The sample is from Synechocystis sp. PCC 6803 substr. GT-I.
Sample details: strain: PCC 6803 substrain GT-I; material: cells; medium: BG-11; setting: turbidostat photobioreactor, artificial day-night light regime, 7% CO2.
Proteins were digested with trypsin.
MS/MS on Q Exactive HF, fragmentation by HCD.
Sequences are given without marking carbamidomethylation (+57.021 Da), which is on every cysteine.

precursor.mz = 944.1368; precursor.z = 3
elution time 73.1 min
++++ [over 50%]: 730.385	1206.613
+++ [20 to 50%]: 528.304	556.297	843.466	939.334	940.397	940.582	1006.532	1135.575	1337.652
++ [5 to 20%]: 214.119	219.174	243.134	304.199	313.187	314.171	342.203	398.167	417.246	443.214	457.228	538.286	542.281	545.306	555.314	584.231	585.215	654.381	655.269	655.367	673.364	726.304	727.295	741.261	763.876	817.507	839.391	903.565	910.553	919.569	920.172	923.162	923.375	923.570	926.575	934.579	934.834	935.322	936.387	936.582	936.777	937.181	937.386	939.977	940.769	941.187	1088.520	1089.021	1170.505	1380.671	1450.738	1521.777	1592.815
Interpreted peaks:
417.246: y3+
545.306: y4+
673.364: y5+
730.385: y6+
843.466: y7+
1006.532: y8+
1135.575: y9+
1206.613: y10+
1337.652: y11+
1450.738: y12+
1521.777: y13+
1592.815: y14+
1089.021: y20++
214.119: b2+
313.187: b3+
555.314: b5+
654.381: b6+
1380.671: b14+
538.286: b5-NH3+
243.134: internal-IE
342.203: internal-VIE
585.215: internal-PN[Deamidated]ADAD
Proposed peptide: VNVIEVPN[Deamidated]ADADAALMAEYIGQQLER (tentative) or VN[Deamidated]VIEVPNADADAALMAEYIGQQLER (doubtful)
Positional isomers that this scan does not fully resolve.